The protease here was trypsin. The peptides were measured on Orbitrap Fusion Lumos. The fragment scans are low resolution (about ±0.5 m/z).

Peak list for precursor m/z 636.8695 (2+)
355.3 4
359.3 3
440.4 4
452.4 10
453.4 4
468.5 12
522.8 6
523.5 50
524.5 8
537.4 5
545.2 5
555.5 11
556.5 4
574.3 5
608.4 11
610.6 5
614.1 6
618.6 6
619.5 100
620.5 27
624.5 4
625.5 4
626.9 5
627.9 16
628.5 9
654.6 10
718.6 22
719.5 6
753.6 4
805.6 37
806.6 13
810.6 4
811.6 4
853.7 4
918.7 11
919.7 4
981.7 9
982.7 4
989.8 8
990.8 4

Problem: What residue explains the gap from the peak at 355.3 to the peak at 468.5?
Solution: The peaks are 113.2 apart, matching leucine or isoleucine (L/I) with residue mass 113.1.

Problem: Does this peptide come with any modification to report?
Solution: No, nothing to report.

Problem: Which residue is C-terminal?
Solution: Arginine (R).

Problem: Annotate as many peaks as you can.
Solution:
* 619.5 = y_5
* 805.6 = y_7
* 620.5 = y_5 M+1
* 718.6 = y_6
* 627.9 = prec-H2O++
* 806.6 = y_7 M+1
* 468.5 = b_5
* 555.5 = b_6
* 918.7 = y_8
* 654.6 = b_7
* 989.8 = y_9
* 719.5 = y_6 M+1
* 545.2 = y_10++
* 355.3 = b_4
* 990.8 = y_9 M+1
* 556.5 = b_6 M+1
* 919.7 = y_8 M+1
* 440.4 = a_5
* 359.3 = y_3

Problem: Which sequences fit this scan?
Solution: ALVALSVPYSPR
Assignment confidence: confident

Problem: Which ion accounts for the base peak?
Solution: m/z 619.5 represents y_5, namely the last 5 residues (PYSPR), charge 1+.